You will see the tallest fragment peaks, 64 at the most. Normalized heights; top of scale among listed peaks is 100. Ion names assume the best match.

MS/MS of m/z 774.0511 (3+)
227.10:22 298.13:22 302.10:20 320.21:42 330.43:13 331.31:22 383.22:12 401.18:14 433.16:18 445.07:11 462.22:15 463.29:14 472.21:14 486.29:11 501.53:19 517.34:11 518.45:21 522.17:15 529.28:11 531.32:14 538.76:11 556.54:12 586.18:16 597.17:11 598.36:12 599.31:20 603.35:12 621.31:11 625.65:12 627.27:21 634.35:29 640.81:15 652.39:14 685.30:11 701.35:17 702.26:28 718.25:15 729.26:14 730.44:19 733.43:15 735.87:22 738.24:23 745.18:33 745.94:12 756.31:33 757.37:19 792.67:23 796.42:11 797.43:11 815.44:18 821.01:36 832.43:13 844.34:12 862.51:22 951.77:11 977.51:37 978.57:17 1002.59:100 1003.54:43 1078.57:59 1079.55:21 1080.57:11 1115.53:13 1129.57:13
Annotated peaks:
331.31: y3 +ALK
462.22: y4 +M
634.35: y6 +TA
733.43: y7 +V
862.51: y8 +E
977.51: y9 +D
1078.57: y10 +T
745.18: y14++
832.43: b8
1129.57: b11 +PEA
472.21: b5-NH3
701.35: b7-H2O
702.26: b7-NH3
815.44: b8-NH3
978.57: y9 isotope
1079.55: y10 isotope
Candidate sequences: {"SNEGTMVLPEALTDEVTAMALK": "fairly high, 90%"}
Modifications: none
Chemical formula: C98H166N24O36S2
Theoretical neutral mass: 2319.1338 Da
Matched intensity: 29%
Backbone bonds with an ion: 9 of 21

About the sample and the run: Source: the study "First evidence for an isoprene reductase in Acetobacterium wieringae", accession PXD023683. Enzymatic digestion was performed using trypsin. The peptide ions were fragmented by HCD; the mass spectrometer was Orbitrap Fusion Lumos. Low-resolution MS/MS; allow 0.5 m/z on fragment masses.